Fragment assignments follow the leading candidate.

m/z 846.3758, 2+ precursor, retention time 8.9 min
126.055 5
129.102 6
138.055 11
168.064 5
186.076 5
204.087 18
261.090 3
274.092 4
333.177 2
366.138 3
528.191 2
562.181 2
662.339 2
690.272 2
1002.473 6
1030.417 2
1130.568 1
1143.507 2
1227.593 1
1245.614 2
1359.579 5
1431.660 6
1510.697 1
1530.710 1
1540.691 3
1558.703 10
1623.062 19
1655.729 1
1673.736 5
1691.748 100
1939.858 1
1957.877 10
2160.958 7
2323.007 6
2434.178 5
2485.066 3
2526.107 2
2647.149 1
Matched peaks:
261.09 b2
333.18 y3
562.18 b5
662.34 y6
690.27 b6
1002.47 y9
1030.42 b9
1130.57 y10
1143.51 b10
1227.59 y11-18
1359.58 b12
1431.66 y13
1530.71 a14
1540.69 b14-18
1558.70 b14
1691.75 parent
Candidate peptides:
  MEADDKPQDLSEKAD | 0.99
Modifications: none
Chemical formula: C68H110N18O30S
Intensity explained: 55%
Neutral mass: 1690.737 Da
Termini: one end was not made by the enzyme
Order not fixed by the main ion series: M1-E2, A3-D5, P7-D9, S11-E12, K13-A14

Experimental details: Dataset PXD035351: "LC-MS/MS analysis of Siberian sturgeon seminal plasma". Origin (species): Acipenser baerii. Proteomic characterisation of seminal plasma from mature male Siberian sturgeon after hormone-induced spermiation, combining gel-free LC-MS/MS with 2DE and blue native/SDS-PAGE. There are no experimental groups; six males were sampled and each sample was acquired over several MS1 scan ranges. Sample details: material: seminal plasma; treatment: LH-RH injection. enzyme=trypsin. Instrument = Orbitrap Exploris 480.